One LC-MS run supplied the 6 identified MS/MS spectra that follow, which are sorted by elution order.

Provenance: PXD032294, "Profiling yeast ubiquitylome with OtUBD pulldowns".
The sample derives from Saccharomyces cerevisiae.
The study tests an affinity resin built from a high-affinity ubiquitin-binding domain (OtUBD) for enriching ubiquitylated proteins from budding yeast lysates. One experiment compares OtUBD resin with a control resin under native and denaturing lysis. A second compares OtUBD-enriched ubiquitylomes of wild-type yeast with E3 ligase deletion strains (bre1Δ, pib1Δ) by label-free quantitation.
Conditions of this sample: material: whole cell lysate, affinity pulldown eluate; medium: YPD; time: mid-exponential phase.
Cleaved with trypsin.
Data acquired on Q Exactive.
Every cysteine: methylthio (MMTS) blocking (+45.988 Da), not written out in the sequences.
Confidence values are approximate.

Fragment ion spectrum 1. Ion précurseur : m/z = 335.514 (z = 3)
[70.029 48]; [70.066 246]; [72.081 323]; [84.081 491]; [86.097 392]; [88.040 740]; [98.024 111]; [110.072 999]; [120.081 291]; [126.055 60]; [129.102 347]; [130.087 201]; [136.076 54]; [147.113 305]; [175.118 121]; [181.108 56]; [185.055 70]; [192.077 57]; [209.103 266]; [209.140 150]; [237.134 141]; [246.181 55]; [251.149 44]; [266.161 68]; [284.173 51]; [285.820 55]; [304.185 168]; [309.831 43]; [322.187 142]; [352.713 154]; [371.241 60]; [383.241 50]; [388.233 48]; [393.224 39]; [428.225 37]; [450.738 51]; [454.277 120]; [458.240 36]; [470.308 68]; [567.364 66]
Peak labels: {"72.08": "immonium V", "84.08": "immonium K-NH3", "86.10": "immonium L/I", "88.04": "a1", "110.07": "immonium H", "129.10": "y1-H2O", "130.09": "y1-NH3", "147.11": "y1", "181.11": "int AH-CO", "209.10": "int AH", "209.14": "int HV-CO", "237.13": "int HV", "246.18": "y2", "251.15": "int HI", "322.19": "int AHI", "352.71": "y6++", "383.24": "y3", "388.23": "y7++", "393.22": "int AHIA", "454.28": "y4", "567.36": "y5"}
Proposed peptide: DNAHIAHVK
Probability: 0.99
Next best: none
Mods: none
Calculated mass: 1003.5199 Da
Order not fixed by the main ion series: D1-N2

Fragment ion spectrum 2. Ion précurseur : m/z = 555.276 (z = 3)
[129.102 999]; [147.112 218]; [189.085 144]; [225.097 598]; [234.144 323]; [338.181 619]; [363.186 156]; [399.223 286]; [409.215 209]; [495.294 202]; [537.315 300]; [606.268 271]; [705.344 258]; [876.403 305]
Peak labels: {"129.10": "y1-H2O", "147.11": "y1", "234.14": "y2", "363.19": "y3", "606.27": "y5", "705.34": "y6", "876.40": "y8"}
Proposed peptide: KLDKDTSGNVNEESK
Probability: 0.90
Next best: none
Mods: none
Calculated mass: 1662.8061 Da
Order not fixed by the main ion series: K1-S7, G8-N9, N11-E12

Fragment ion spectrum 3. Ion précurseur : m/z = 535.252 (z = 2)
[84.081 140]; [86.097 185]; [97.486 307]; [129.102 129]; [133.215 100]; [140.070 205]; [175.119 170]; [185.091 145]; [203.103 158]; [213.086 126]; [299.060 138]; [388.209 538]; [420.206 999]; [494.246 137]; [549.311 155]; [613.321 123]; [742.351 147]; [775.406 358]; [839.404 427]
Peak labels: {"84.08": "immonium K-NH3", "175.12": "y1", "203.10": "a2", "213.09": "b2-H2O", "388.21": "y6-CH4SO++", "420.21": "y6++", "549.31": "y4-CH4SO", "742.35": "y5", "775.41": "y6-CH4SO", "839.40": "y6"}
Proposed peptide: ETPEM[+15.9949]YKR
Probability: 0.99
Next best: none
Mods: oxidation on M5
Calculated mass: 1068.4910 Da
Order not fixed by the main ion series: E1-T2, E4-K7

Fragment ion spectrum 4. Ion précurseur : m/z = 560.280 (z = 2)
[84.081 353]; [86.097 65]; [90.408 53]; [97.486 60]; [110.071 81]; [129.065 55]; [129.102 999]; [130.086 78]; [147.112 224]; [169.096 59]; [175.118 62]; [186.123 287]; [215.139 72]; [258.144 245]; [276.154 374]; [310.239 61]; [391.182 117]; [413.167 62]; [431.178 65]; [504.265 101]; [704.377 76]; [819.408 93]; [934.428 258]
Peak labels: {"84.08": "immonium K-NH3", "86.10": "immonium L/I", "129.10": "y1-H2O", "130.09": "y1-NH3", "147.11": "y1", "169.10": "b2-NH3", "186.12": "b2", "258.14": "y2-H2O", "276.15": "y2", "391.18": "y3", "431.18": "int DDTV", "504.27": "y4", "704.38": "y6", "819.41": "y7", "934.43": "y8"}
Proposed peptide: GKDDTVIDEK
Probability: 0.99
Next best: none
Mods: none
Calculated mass: 1118.5455 Da
Order not fixed by the main ion series: G1-K2, T5-V6

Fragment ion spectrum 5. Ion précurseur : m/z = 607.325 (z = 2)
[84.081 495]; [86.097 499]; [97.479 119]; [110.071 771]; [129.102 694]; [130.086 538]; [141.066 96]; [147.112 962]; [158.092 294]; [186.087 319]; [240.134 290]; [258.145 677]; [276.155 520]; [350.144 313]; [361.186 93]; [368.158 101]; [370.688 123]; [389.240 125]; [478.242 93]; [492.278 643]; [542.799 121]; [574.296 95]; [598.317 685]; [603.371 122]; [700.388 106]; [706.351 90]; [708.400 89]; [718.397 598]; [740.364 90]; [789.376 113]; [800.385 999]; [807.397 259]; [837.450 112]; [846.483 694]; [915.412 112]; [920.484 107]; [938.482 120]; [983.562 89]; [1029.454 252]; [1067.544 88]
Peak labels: {"84.08": "immonium K-NH3", "86.10": "immonium L/I", "110.07": "immonium H", "129.10": "y1-H2O", "130.09": "y1-NH3", "147.11": "y1", "258.15": "y2-H2O", "276.16": "y2", "350.14": "b3-H2O", "368.16": "b3", "389.24": "y3", "478.24": "b4-H2O", "492.28": "y8++", "542.80": "y9++", "598.32": "parent-H2O++", "603.37": "y5", "700.39": "y6-H2O", "706.35": "b6-H2O", "718.40": "y6", "807.40": "b7-H2O", "846.48": "y7", "920.48": "b8-H2O", "938.48": "b8", "983.56": "y8", "1067.54": "b9"}
Proposed peptide: ETHKDLTIEK
Probability: 0.99
Next best: none
Mods: none
Calculated mass: 1212.6350 Da
Order not fixed by the main ion series: L6-T7
Probably co-isolated: NANDPENVGER/2 at m/z 607.77, with b2 186.09, y5 574.30, y7 800.39, y8 915.41, y9 1029.45

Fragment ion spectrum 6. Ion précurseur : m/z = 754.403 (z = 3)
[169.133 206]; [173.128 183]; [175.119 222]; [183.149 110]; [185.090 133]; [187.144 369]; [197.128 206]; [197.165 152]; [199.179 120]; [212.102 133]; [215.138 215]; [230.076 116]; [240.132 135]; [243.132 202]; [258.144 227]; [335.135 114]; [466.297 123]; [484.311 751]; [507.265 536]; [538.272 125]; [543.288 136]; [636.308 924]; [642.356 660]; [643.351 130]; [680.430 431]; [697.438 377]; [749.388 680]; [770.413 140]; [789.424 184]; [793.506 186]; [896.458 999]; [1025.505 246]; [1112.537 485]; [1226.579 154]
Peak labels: {"169.13": "int PV-CO", "175.12": "y1", "197.13": "int PV", "215.14": "int EL-CO", "240.13": "b2-H2O", "243.13": "int EL", "258.14": "b2", "466.30": "b4-H2O", "484.31": "b4", "507.27": "y4", "636.31": "y5", "680.43": "b6", "749.39": "y6", "793.51": "b7", "896.46": "y7", "1025.51": "y8", "1112.54": "y9", "1226.58": "y10"}
Proposed peptide: KELIPVINQNSEFLEANFR
Probability: 0.99
Next best: none
Mods: none
Calculated mass: 2260.1852 Da
Order not fixed by the main ion series: K1-E2, P5-V6, N8-Q9, A16-F18